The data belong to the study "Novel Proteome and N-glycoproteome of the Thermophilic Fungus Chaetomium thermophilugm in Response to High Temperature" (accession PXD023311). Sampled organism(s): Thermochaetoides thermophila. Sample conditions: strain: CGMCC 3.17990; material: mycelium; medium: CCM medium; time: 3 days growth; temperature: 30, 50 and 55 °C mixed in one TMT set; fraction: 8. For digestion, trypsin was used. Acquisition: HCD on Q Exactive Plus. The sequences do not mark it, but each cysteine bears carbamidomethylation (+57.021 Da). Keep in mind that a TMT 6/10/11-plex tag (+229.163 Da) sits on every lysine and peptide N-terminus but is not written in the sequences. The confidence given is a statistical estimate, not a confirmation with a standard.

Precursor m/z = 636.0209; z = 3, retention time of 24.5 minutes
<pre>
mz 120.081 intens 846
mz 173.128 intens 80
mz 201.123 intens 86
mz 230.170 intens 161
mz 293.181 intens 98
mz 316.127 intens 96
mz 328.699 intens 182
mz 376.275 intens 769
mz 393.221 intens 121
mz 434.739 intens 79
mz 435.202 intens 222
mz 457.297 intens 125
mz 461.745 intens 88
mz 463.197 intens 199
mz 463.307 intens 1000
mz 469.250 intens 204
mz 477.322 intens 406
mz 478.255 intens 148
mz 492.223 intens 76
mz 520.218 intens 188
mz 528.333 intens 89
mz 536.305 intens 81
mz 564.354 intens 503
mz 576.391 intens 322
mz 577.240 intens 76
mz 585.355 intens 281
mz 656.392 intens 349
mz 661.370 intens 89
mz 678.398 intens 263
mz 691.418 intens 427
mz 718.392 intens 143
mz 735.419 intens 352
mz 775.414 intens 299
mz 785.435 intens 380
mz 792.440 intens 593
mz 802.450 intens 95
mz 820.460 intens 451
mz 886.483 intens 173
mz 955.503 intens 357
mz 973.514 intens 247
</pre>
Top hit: VQQAETSIEDLSK (confidence 0.99)
Formula: C76[13C]8H142N18[15N]2O29
Precursor mass error: -2.7 ppm
Intensity explained: 49%
Backbone bonds with an ion: 11 of 12
From protein: UNC-45/Cro1/She4 central domain-containing protein (CTHT_0004450, G0RXV7)
Location: 271-283
Measured neutral mass: 1905.041 Da
Order taken from the database: V1-Q2
Labelled peaks:
463.307  y2
376.275  y1
820.460  y5
691.418  y4
785.435  b5
955.503  b7-H2O
656.392  b4
576.391  y3
585.355  b3
973.514  b7
886.483  b6
230.170  cleaved tag
457.297  b2
802.450  y5-H2O
201.123  int. SI
173.128  int. SI-CO